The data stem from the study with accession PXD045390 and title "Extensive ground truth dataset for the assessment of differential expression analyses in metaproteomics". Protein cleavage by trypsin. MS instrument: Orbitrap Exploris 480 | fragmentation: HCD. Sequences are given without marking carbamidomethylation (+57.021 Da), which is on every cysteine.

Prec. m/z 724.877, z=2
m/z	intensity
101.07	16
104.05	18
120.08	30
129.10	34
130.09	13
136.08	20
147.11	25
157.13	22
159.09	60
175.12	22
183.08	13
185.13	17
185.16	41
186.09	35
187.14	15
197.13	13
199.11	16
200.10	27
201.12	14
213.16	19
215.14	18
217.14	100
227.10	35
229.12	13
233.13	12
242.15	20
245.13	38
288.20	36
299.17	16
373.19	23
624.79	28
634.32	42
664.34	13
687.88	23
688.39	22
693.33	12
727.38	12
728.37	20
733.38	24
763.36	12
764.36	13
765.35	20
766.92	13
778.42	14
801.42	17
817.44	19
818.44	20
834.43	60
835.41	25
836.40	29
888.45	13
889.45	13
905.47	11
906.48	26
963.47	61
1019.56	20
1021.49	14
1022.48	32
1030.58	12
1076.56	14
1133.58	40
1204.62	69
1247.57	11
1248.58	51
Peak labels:
217.14 → a2+
1204.62 → y12+
963.47 → y9+
834.43 → y8+
634.32 → y6+
1133.58 → y11+
245.13 → b2+
288.20 → y2+
733.38 → y7+
373.19 → b4+
175.12 → y1+
242.15 → IAG internal
104.05 → imm M
1076.56 → y10+
Peptide: MIAGLETVSSGDIR [0.99]
Modified residues: none | Elemental formula: C60H105N17O22S | Intensity explained: 35% | Backbone bonds with an ion: 9 of 13 | Residues whose order the peaks leave open: M1-I2, S9-D12